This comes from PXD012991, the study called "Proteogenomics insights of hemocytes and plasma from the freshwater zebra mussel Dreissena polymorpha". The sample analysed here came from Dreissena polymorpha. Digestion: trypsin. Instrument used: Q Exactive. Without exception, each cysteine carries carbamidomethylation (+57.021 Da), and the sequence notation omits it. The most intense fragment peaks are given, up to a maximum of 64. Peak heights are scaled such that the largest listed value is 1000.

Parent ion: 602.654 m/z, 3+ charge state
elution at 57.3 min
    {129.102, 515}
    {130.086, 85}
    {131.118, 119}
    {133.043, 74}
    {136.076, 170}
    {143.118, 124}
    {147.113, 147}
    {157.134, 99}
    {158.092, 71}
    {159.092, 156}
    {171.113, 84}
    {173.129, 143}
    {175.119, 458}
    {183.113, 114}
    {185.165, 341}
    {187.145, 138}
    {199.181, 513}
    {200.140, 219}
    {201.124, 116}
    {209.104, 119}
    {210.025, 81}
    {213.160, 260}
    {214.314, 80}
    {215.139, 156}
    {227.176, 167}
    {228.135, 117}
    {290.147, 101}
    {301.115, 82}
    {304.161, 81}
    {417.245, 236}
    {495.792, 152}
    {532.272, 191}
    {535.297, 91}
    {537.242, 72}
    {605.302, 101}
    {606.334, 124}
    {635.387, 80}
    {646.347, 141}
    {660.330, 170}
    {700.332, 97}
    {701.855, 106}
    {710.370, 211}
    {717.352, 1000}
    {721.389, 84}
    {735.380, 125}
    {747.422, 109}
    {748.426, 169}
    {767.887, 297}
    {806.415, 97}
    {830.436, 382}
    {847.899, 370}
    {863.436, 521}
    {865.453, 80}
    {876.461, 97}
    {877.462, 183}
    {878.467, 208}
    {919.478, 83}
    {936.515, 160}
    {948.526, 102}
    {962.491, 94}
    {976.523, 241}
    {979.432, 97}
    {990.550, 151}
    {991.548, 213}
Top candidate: NLVAHAEAGIIGQDLER [99%]
Modified residues: none; Calculated mass: 1804.9432 Da; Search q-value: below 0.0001; Residues the ladder does not order: N1-L2, V3-H5
Assigned peaks: y1-NH3 at 158.09; y1 at 175.12; a2 at 200.14; b2 at 228.14; int(GQD) at 301.12; y2 at 304.16; y3 at 417.25; y4 at 532.27; b5 at 535.30; b6 at 606.33; y5 at 660.33; y6-NH3 at 700.33; y6 at 717.35; b7 at 735.38; b8 at 806.42; y7 at 830.44; b9 at 863.44; a10 at 948.53; b10 at 976.52